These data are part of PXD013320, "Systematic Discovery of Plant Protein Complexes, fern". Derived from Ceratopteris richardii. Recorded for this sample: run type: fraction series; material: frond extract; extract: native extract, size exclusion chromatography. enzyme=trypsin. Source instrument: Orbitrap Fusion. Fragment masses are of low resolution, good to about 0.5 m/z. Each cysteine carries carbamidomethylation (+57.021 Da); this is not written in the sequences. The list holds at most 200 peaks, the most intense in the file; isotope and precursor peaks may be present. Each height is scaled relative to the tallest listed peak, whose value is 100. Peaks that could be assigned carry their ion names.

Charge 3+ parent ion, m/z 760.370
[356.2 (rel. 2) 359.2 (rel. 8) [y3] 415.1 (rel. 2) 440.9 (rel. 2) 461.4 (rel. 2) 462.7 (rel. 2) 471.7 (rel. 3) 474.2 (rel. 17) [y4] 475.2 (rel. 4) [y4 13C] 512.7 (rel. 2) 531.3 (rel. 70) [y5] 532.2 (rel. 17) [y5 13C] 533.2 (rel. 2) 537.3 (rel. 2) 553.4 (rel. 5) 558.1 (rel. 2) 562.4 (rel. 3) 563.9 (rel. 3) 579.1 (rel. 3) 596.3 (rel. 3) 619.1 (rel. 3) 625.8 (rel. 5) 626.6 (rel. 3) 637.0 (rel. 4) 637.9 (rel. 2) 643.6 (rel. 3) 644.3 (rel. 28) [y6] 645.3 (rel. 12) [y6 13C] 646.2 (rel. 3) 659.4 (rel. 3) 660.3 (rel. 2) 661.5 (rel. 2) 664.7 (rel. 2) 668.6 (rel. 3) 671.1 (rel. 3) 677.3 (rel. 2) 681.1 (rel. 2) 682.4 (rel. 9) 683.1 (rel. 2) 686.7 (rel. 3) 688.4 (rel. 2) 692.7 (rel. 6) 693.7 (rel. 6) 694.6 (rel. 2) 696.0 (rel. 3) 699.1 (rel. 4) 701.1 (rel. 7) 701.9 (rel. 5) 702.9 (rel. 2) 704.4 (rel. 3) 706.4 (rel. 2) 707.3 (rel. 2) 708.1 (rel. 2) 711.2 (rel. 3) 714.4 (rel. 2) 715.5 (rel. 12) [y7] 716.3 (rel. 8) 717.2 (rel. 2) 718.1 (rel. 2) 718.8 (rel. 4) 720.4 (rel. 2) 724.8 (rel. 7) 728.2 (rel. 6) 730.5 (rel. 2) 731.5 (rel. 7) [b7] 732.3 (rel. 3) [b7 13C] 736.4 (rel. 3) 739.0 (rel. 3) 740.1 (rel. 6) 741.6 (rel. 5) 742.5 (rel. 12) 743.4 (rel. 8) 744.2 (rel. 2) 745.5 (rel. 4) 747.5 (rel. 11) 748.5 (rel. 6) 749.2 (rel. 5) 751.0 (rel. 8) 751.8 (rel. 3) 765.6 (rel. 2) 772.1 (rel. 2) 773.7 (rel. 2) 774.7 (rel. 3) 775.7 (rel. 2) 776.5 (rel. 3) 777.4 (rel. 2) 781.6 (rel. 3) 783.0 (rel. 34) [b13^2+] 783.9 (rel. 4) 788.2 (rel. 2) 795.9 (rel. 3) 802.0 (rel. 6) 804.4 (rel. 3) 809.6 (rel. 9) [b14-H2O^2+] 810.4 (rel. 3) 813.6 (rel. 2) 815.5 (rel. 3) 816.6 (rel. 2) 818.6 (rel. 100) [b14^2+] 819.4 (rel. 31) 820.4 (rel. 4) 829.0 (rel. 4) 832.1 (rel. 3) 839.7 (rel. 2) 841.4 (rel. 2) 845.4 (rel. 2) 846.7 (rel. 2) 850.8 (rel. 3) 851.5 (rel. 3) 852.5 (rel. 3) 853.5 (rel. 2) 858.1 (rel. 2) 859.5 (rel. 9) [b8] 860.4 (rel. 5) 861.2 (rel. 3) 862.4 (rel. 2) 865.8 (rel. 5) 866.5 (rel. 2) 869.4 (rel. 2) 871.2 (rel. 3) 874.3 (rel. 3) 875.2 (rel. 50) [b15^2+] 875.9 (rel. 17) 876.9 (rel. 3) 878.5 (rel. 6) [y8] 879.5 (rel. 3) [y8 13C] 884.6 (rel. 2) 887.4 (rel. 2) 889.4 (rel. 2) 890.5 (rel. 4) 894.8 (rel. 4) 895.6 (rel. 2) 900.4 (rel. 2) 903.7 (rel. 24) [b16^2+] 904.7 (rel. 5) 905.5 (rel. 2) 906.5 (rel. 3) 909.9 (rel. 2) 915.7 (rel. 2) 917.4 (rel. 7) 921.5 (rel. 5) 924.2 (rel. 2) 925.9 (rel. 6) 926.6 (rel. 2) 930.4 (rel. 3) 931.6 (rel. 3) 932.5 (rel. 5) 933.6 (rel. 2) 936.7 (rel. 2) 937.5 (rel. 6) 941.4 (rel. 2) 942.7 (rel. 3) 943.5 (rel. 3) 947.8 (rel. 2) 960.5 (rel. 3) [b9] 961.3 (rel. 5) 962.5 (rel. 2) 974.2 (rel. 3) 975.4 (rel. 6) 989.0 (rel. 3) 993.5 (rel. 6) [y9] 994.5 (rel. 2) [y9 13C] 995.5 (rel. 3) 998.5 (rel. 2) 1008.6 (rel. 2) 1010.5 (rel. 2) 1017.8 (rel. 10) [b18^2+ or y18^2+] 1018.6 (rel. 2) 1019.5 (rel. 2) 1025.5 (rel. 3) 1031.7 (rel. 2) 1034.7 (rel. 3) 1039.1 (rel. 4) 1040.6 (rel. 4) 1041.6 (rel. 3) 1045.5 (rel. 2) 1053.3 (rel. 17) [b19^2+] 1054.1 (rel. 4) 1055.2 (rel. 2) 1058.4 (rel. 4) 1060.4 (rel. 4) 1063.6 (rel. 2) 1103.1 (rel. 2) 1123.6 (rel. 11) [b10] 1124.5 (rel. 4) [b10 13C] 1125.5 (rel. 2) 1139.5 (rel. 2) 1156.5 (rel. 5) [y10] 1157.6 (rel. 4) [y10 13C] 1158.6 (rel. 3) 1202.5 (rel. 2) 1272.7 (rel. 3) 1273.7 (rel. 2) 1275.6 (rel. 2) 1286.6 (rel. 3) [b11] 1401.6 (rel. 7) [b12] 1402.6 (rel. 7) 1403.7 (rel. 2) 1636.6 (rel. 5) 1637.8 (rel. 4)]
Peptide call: FPSSQALQTYYDYAIGDIAR, very strong
PTMs: none
Theoretical neutral mass: 2278.0906 Da
Cleavages seen: 12 of 19
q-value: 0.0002
Taxon: Ceratopteris richardii
Observed mass: 2278.088 Da
Stretches of unproven order: F1-L7, I18-A19